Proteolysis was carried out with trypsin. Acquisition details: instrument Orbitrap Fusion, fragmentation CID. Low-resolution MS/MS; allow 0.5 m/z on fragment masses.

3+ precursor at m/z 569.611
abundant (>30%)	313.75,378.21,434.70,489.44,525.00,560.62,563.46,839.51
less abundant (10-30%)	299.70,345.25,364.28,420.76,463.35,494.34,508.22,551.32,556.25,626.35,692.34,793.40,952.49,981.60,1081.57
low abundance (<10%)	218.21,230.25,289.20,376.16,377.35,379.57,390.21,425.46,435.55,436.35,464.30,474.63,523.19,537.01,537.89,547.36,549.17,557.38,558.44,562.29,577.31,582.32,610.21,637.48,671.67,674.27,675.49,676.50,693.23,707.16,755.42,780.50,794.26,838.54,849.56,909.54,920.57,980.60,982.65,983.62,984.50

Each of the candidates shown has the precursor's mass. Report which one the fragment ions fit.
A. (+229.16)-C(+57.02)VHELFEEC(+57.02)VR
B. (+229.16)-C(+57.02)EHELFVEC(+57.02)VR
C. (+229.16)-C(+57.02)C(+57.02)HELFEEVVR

Final answer: A, (+229.16)-C(+57.02)VHELFEEC(+57.02)VR.

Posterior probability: 0.99
Annotation:
313.75 → b3++
378.21 → b4++
390.21 → b1+
434.70 → b5++
489.44 → b2+
508.22 → b6++
563.46 → y4+
626.35 → b3+
637.48 → b8++
692.34 → y5+
693.23 → y5+ M+1
755.42 → b4+
839.51 → y6+
952.49 → y7+
1081.57 → y8+